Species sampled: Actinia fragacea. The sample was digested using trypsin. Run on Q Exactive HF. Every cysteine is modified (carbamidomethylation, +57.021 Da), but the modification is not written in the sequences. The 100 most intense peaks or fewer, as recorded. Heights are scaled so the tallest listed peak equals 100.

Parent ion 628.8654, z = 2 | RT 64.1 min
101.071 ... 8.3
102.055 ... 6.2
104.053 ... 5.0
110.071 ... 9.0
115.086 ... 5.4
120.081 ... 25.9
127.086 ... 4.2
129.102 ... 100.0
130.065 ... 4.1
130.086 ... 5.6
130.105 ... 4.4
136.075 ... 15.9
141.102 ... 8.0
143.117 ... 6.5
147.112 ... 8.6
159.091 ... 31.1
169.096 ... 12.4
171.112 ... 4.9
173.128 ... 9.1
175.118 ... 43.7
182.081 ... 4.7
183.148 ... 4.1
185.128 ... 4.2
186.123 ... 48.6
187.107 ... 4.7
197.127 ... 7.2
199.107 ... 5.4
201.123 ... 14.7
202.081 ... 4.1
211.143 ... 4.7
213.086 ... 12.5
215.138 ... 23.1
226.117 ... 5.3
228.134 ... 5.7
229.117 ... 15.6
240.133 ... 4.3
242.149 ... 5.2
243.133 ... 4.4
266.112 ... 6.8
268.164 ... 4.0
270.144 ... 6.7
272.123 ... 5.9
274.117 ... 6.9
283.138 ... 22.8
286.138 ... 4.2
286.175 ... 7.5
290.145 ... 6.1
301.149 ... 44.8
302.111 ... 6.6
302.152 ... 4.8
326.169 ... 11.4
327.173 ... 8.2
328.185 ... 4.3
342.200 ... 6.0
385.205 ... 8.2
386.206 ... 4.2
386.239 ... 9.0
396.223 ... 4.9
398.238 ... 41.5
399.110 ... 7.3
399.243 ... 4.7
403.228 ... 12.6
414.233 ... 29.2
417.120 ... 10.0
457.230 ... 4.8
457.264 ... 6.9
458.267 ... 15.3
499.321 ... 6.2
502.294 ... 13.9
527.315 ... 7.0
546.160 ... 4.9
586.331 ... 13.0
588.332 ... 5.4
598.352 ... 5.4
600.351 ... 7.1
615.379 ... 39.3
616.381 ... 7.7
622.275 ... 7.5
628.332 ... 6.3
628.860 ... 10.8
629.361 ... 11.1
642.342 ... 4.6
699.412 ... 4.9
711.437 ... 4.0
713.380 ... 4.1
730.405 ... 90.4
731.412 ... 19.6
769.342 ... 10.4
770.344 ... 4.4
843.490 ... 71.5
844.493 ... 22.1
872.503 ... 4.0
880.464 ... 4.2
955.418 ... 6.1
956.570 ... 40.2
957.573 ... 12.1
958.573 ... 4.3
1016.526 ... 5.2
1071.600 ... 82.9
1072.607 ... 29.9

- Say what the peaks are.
  y1 +R	175.118
y2 +D	290.145
y3 +L	403.228
y4 +V	502.294
y5 +L	615.379
y6 +D	730.405
y7 +I	843.490
y8 +L	956.570
y9 +D	1071.600
y10++ +K	600.351
b2 +GK	186.123
b3 +D	301.149
b4 +L	414.233
b5 +I	527.315
b6 +D	642.342
y5-NH3	598.352
y6-NH3	713.380
b2-NH3	169.096
b3-H2O	283.138
b4-H2O	396.223
a4	386.239
a5	499.321
precursor++	628.860
internal-DL-CO	201.123
internal-DL	229.117
internal-DLV	328.185
internal-DLI	342.200
internal-DLID	457.230
b3 isotope	302.152
y5 isotope	616.381
precursor++ isotope	629.361
y6 isotope	731.412
y7 isotope	844.493
y8 isotope	957.573
y8 2nd isotope	958.573
y9 isotope	1072.607

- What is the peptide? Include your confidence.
    GKDLIDLVLDR | 0.99

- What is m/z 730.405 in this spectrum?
  The peak at m/z 730.405 comes from y6, that is, the last 6 residues (DLVLDR), charge 1+.

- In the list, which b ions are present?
  b2, b3, b4, b5 and b6.